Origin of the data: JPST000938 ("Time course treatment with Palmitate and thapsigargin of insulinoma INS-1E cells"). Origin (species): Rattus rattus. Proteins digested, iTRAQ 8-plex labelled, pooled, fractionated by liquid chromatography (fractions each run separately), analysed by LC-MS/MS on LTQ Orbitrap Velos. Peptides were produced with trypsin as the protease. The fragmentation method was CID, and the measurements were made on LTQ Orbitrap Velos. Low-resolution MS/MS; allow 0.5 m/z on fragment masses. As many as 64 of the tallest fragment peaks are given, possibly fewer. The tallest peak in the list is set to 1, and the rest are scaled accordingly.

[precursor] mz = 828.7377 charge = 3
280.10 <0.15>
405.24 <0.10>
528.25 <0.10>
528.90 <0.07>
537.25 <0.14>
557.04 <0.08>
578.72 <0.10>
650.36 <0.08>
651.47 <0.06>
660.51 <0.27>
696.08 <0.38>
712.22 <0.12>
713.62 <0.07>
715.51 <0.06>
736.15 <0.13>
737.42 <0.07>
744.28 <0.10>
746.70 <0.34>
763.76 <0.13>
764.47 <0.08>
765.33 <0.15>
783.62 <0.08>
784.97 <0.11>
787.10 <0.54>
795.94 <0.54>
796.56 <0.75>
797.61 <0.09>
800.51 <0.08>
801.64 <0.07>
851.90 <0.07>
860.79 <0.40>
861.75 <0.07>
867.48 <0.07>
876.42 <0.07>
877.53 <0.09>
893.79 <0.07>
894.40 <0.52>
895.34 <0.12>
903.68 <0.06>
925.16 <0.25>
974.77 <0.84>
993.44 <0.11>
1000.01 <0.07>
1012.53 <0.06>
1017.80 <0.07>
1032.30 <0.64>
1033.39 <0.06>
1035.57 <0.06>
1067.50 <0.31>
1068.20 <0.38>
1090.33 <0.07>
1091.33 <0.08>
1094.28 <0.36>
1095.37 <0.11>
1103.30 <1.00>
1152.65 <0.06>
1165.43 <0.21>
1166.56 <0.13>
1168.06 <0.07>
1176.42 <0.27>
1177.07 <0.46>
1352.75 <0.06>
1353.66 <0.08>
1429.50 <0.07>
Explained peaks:
y2: 280.10
b5²⁺ or y4-NH3: 405.24
b7²⁺: 528.25
y5: 537.25
b8²⁺: 578.72
b9²⁺: 660.51
b10²⁺: 696.08
b11-H2O²⁺: 737.42
b11²⁺: 746.70
y7: 765.33
b12-H2O²⁺: 787.10
b12²⁺: 795.94
b13²⁺: 860.79
y8-H2O: 876.42
y8: 894.40
y8 13C: 895.34
b14²⁺: 925.16
b15²⁺: 974.77
y9: 993.44
b16²⁺: 1032.30
b17²⁺: 1067.50
b18-H2O²⁺: 1094.28
b18²⁺: 1103.30
y11: 1165.43
y11 13C: 1166.56
b19²⁺: 1177.07
y13: 1429.50
Proposed peptide: [+304.2054]-SRGFGFVTYATVEEVDAAM[+15.9949]N
Confidence in the match: very high
PTMs: an iTRAQ 8-plex tag on the N-terminus and oxidation on M19
Elemental formula: C102[13C]7H166N27[15N]O36S
Precursor error: -1.3 ppm
Explained intensity: 67%
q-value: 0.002
Source protein: Heterogeneous nuclear ribonucleoprotein A1 (Hnrnpa1, P04256)
Peptide ends: one end was not made by the enzyme